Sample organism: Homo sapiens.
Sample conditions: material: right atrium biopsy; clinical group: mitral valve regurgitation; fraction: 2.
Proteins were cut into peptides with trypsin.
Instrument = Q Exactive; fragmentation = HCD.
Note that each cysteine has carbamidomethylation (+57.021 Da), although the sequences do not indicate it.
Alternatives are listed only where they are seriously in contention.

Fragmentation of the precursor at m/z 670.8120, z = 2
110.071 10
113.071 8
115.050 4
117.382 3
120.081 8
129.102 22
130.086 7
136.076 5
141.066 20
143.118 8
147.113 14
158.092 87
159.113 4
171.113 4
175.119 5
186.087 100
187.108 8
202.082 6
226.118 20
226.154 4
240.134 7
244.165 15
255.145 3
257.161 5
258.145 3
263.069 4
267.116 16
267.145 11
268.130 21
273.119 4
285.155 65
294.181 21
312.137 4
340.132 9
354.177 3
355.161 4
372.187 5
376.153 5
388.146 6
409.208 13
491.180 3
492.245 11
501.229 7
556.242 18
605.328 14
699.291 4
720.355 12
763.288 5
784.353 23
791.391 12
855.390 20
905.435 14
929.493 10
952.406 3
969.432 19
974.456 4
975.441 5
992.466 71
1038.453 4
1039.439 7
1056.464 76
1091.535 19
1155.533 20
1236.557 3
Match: NAVSNADLM(ox)DFK
Confidence: 99%
Modifications: oxidation on M9
Chemical formula: C56H89N15O21S
Precursor mass error: +1.2 ppm
Intensity explained: 83%
Protein match: Natriuretic peptides A (NPPA, P01160)
Organism: Homo sapiens
Peptide ends: one end was not made by the enzyme
Residues the ladder does not order: N1-A2, D7-L8
Peak identities:
- 120.08: immonium F
- 129.10: y1-H2O
- 130.09: y1-NH3
- 143.12: internal AV-CO
- 147.11: y1
- 158.09: a2
- 159.11: internal VS-CO
- 171.11: internal AV
- 186.09: b2
- 187.11: internal VS
- 202.08: internal SN
- 240.13: internal AVS-H2O
- 257.16: a3
- 258.15: internal AVS
- 263.07: internal M(ox)D
- 267.15: b3-H2O
- 268.13: b3-NH3
- 273.12: internal SNA
- 285.16: b3
- 294.18: y2
- 354.18: b4-H2O
- 355.16: b4-NH3
- 372.19: b4
- 376.15: internal DLM(ox)
- 388.15: internal SNAD
- 409.21: y3
- 491.18: internal DLM(ox)D
- 492.25: y4-CH4SO
- 556.24: y4
- 605.33: y5-CH4SO
- 720.36: y6-CH4SO
- 784.35: y6
- 791.39: y7-CH4SO
- 855.39: y7
- 905.44: y8-CH4SO
- 952.41: y8-NH3
- 969.43: y8
- 992.47: y9-CH4SO
- 1038.45: y9-H2O
- 1039.44: y9-NH3
- 1056.46: y9
- 1091.54: y10-CH4SO
- 1155.53: y10